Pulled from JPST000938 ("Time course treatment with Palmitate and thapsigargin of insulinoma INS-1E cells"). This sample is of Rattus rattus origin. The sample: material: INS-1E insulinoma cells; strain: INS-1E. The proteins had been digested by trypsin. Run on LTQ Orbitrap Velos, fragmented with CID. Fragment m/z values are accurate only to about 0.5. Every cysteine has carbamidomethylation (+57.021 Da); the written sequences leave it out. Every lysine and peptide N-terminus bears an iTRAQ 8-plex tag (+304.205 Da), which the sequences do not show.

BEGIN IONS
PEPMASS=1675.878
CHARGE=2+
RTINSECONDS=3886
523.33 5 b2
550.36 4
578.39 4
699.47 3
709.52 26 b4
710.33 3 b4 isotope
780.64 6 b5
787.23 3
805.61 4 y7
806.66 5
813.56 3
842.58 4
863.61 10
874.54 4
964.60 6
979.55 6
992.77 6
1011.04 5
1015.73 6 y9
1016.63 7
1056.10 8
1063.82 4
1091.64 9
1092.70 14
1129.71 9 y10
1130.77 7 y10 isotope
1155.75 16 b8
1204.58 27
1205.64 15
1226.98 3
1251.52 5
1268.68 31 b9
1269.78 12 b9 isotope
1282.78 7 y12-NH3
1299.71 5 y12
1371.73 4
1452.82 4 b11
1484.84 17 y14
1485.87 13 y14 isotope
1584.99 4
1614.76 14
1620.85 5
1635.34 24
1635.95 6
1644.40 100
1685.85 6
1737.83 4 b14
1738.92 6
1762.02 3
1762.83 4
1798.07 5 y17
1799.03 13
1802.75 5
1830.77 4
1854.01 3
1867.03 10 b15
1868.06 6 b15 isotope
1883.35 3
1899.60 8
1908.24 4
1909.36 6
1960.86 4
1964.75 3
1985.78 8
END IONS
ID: AFADAM[Oxidation]EVIPSTLAENAGLNPISTVTELR, 99%
PTMs: oxidation on M6 | Calculated mass: 3349.7382 Da | From protein: T-complex protein 1 subunit delta (Cct4, Q7TPB1) | Protein positions: 453-481 | Order not shown by the fragments: A1-F2, A3-D4, M6-V8, P10-S11, L13-A14, N16-A17, G18-L19, P21-I22, S23-R29